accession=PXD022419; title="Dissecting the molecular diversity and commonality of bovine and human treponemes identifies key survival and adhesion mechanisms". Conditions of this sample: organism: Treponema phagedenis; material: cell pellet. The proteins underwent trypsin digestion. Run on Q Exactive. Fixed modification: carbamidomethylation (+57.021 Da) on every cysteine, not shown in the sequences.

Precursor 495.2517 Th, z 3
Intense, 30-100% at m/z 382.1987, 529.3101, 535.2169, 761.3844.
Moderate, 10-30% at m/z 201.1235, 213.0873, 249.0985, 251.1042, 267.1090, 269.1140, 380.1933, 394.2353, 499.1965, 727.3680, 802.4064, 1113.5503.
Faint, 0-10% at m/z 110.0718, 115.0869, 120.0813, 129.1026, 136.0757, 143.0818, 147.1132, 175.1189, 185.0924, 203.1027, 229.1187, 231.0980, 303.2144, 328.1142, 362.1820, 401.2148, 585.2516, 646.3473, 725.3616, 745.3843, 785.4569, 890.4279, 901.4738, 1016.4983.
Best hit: AAIDPDVGTDPERK
Estimated probability: 99%
Not ruled out: none in contention
Modifications: none
Chemical formula: C62H102N18O24
Precursor error: +1.2 ppm
Intensity explained: 26%
Source protein: Uncharacterized protein (FUT82_08955, A0A0B7GSU9)
Protein positions: 75-88
Measured neutral mass: 1482.733 Da
Annotated peaks:
| m/z | ion |
|---|---|
| 115.0869 | a2 |
| 129.1026 | y1-H2O |
| 143.0818 | b2 |
| 147.1132 | y1 |
| 303.2144 | y2 |
| 328.1142 | int(DPD) |
| 529.3101 | y4 |
| 585.2516 | int(PDVGTD) |
| 727.3680 | y6-H2O |
| 745.3843 | y6 |
| 802.4064 | y7 |
| 901.4738 | y8 |
| 1016.4983 | y9 |
| 1113.5503 | y10 |